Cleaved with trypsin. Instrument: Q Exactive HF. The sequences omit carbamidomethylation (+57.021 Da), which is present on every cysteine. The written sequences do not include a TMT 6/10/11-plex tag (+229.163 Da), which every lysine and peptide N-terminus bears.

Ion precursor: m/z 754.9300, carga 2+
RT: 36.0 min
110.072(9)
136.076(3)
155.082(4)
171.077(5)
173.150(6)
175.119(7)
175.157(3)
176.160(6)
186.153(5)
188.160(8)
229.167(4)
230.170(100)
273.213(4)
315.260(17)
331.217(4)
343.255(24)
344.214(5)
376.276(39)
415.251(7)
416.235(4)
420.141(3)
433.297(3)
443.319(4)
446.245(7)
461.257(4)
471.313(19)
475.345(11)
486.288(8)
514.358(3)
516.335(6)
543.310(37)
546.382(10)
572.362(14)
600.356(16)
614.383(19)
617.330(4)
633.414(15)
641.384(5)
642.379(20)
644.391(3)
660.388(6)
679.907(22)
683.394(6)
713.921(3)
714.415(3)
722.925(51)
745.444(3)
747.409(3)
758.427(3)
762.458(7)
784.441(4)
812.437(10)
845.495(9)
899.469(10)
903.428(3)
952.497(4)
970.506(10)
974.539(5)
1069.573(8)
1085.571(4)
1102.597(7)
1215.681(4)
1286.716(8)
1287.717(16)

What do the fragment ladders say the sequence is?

The neutral mass of the precursor (m/z 754.9300, 2+) is 1507.845 Da.

For the y series, read from the C-terminus and start from water plus a proton (19.018):
y1 376.276: +357.258 = K(+229.16)
y2 475.345: +99.069 = V
y3 546.382: +71.037 = A
y4 633.414: +87.032 = S
y5 762.458: +129.044 = E
Step from the last y ion to MH+: 746.39 = residues not identified by this step

b series | from N-terminus | start H+ (1.007):
b1 343.255: +342.248 = L/I with the terminal +229.16
b2 471.313: +128.058 = Q
b3 600.356: +129.043 = E

From b 600.356, y 762.458 and the neutral mass: 147.05 = M(+15.99)

The peptide comes out as LQEM[Oxidation]ESAVK, calculated mass 1507.832 Da. Note that the steps do not separate L from I.

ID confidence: 99%
Peaks accounted for:
- 376.276: y1 +K
- 475.345: y2 +V
- 546.382: y3 +A
- 633.414: y4 +S
- 762.458: y5 +E
- 343.255: b1 +L
- 471.313: b2 +Q
- 600.356: b3 +E
- 845.495: y6-64
- 446.245: y6-18^2+
- 974.539: y7-64
- 1102.597: y8-64
- 683.394: b4-64
- 812.437: b5-64
- 899.469: b6-64
- 970.506: b7-64
- 1069.573: b8-64
- 315.260: a1
- 443.319: a2
- 572.362: a3
- 722.925: precursor-64^2+
- 230.170: tag ion